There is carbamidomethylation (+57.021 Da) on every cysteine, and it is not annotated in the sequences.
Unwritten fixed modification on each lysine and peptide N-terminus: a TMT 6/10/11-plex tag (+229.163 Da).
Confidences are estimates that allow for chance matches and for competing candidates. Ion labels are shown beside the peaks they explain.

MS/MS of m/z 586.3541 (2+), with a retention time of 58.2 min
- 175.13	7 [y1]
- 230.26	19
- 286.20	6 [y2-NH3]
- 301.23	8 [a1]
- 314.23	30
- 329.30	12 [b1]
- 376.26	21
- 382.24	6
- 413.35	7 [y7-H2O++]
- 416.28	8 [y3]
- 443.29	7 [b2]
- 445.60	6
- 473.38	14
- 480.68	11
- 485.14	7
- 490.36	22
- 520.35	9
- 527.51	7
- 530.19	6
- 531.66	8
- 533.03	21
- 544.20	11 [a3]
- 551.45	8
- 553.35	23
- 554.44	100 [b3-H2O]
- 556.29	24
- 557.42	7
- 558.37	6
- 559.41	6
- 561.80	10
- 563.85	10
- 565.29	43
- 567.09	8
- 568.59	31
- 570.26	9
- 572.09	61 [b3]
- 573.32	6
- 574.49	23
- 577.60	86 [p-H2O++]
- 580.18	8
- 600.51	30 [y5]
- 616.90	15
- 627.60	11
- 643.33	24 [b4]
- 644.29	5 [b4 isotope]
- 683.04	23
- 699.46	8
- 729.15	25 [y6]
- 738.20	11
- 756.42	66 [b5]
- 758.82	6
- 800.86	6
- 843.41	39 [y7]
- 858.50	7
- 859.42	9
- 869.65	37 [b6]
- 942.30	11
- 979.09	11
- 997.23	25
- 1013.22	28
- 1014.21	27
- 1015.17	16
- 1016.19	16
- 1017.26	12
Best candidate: VNEALLQR
How sure: 99%
Could also be: none close
Elemental formula: C48[13C]4H91N14[15N]O15
Bond coverage: 7 of 7
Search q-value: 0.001
From protein: Aromatic-L-amino-acid decarboxylase (DDC, P20711)
Location: 419-426
Taxon: Homo sapiens
Measured neutral mass: 1170.694 Da

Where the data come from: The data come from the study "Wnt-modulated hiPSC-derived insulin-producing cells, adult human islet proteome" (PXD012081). organism=Homo sapiens. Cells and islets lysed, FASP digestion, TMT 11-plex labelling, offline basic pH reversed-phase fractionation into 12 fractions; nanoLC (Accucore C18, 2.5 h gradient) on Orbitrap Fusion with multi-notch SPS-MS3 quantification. Conditions of this sample: run type: fraction series; material: hiPSC-derived pancreatic endocrine cells and adult pancreatic islets (mixed in TMT pool); extract: basic pH reversed-phase peptide fraction. Proteins were digested with trypsin. The peptide ions were fragmented by CID; the mass spectrometer was Orbitrap Fusion. Fragment masses are of low resolution, good to about 0.5 m/z.